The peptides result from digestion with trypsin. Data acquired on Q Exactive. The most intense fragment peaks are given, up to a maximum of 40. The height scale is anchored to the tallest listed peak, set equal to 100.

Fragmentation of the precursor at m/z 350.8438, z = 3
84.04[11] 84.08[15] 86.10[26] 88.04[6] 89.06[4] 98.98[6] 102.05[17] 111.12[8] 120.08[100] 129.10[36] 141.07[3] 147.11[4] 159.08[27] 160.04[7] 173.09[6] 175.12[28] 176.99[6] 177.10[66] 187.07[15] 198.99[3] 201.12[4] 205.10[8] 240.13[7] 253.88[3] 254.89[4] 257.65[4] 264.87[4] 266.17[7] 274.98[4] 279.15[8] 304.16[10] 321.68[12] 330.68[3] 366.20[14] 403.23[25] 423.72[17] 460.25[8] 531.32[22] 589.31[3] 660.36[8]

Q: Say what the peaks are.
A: 175.12 is y1 +R | 304.16 is y2 +E | 403.23 is y3 +V | 531.32 is y4 +K | 266.17 is y4++ | 660.36 is y5 +E | 330.68 is y5++ | 366.20 is y6++ +A | 423.72 is y7++ +D | 205.10 is b2 +GF | 257.65 is y4-NH3++ | 321.68 is y5-H2O++ | 177.10 is a2 | 159.08 is int(DA-CO) | 187.07 is int(DA) | 84.04 is immonium E-H2O | 84.08 is immonium K-NH3 | 88.04 is immonium D | 102.05 is immonium E | 120.08 is immonium F

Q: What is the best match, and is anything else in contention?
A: GFDAEKVER, probability 0.99